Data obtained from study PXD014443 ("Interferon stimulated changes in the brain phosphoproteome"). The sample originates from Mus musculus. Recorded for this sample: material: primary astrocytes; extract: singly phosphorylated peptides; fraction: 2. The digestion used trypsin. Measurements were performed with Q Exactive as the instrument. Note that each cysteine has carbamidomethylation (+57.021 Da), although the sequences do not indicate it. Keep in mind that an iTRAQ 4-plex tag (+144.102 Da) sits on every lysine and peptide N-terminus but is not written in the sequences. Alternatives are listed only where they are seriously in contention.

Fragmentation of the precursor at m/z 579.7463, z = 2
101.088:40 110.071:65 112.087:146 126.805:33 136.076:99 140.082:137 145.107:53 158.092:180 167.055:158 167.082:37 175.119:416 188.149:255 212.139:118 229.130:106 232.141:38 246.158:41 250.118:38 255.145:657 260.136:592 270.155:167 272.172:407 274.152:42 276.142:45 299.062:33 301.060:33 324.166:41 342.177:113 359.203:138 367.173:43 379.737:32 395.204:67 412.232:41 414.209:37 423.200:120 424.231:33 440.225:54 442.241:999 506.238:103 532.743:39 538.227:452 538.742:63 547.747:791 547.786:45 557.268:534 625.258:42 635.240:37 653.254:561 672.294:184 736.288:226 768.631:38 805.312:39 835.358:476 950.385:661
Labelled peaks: 175.119 (y1), 272.172 (y2), 359.203 (y3), 506.238 (y4), 736.288 (y6), 260.136 (b1), 423.200 (b2), 538.227 (b3), 653.254 (b4), 158.092 (y1-NH3), 255.145 (y2-NH3), 342.177 (y3-NH3), 442.241 (y4-CH4SO), 557.268 (y5-CH4SO), 672.294 (y6-CH4SO), 835.358 (y7-CH4SO), 635.240 (b4-H2O), 232.141 (a1), 395.204 (a2), 625.258 (a4), 547.747 (precursor-CH4SO²⁺), 112.087 (Imm-R-NH3), 136.076 (Imm-Y)
Rank 1: DYDDM[+15.9949]SPR
Chance of being right: 99%
Error: -0.0 ppm
Intensity explained: 74%
Cleavages seen: 7 of 7
Protein: Heterogeneous nuclear ribonucleoprotein K (Hnrnpk, P61979)
Measured neutral mass: 1157.478 Da
Residues whose order the peaks leave open: none